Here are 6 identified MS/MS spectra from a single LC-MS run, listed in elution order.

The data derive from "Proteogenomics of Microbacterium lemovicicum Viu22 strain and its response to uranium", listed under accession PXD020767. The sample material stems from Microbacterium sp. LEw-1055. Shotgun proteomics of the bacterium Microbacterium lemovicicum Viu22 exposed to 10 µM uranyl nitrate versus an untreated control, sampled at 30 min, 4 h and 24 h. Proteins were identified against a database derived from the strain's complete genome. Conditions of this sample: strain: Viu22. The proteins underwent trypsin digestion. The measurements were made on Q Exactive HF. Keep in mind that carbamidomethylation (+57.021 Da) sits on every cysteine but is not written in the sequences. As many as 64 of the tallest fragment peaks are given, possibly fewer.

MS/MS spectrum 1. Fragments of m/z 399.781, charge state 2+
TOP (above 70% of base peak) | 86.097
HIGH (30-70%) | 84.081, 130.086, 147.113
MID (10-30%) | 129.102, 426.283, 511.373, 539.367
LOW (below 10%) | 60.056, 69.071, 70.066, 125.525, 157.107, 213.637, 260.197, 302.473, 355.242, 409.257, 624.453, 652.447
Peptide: RVVALIK, 0.99
Intensity explained: 94%
Measured neutral mass: 797.547 Da
Annotation: 147.113 (y1) | 260.197 (y2) | 355.242 (b3) | 426.283 (b4) | 539.367 (b5) | 652.447 (b6) | 129.102 (y1-H2O) | 130.086 (y1-NH3) | 409.257 (b4-NH3) | 511.373 (a5) | 624.453 (a6) | 84.081 (imm. K-NH3) | 86.097 (imm. L/I)

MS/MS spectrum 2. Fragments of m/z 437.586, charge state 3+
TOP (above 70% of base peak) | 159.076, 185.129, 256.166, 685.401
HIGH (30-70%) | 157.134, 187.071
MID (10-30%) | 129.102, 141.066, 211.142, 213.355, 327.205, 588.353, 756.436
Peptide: DALAALAPADRVK, 0.90
Intensity explained: 92%
Measured neutral mass: 1309.736 Da
Annotation: 588.353 (y5) | 685.401 (y6) | 756.436 (y7) | 187.071 (b2) | 129.102 (y1-H2O) | 159.076 (a2) | 157.134 (int AL-CO) | 185.129 (int AL) | 256.166 (int ALA) | 327.205 (int ALAA)

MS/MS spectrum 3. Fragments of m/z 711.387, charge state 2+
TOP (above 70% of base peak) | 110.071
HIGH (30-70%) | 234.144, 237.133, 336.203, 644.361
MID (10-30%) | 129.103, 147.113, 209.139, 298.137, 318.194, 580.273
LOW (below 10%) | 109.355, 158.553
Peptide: VVHVDIDPAEISK, 0.90
Intensity explained: 92%
Measured neutral mass: 1420.759 Da
Annotation: 147.113 (y1) | 234.144 (y2) | 644.361 (y6) | 336.203 (b3) | 129.103 (y1-H2O) | 318.194 (b3-H2O) | 209.139 (int VH-CO) | 237.133 (int VH) | 298.137 (int PAE) | 110.071 (imm. H)

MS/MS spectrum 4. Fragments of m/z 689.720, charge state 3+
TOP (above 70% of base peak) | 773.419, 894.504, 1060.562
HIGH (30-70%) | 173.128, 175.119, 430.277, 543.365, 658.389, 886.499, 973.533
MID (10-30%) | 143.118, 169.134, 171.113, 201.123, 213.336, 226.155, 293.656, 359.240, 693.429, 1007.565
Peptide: TPKPVVASGGISSLDDIAALR, 0.99
Intensity explained: 91%
Measured neutral mass: 2066.138 Da
Annotation: 175.119 (y1) | 359.240 (y3) | 430.277 (y4) | 543.365 (y5) | 658.389 (y6) | 773.419 (y7) | 886.499 (y8) | 973.533 (y9) | 1060.562 (y10) | 693.429 (b7) | 894.504 (b10) | 171.113 (a2) | 173.128 (int IS-CO) | 201.123 (int IS) | 226.155 (int PK)

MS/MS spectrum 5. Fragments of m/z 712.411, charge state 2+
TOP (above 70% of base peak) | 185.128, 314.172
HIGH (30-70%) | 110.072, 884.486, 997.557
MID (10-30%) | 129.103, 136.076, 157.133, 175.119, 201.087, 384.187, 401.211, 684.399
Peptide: IAELIAEGLLPER, 0.99
Intensity explained: 81%
Measured neutral mass: 1422.807 Da
Annotation: 175.119 (y1) | 401.211 (y3) | 684.399 (y6) | 884.486 (y8) | 997.557 (y9) | 185.128 (b2) | 314.172 (b3) | 384.187 (y3-NH3) | 157.133 (a2) | 201.087 (int AE)

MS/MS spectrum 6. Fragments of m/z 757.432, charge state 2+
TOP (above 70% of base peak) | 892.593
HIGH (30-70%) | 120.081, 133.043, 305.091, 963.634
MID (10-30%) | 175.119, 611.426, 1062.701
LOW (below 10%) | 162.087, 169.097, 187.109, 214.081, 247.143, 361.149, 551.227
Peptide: SGCFVAPAIPILLR, 0.90
Intensity explained: 92%
Measured neutral mass: 1512.849 Da
Annotation: 175.119 (y1) | 611.426 (y5) | 892.593 (y8) | 963.634 (y9) | 1062.701 (y10) | 305.091 (b3) | 551.227 (b5) | 169.097 (int AP) | 247.143 (int FV) | 120.081 (imm. F) | 133.043 (imm. C(cam))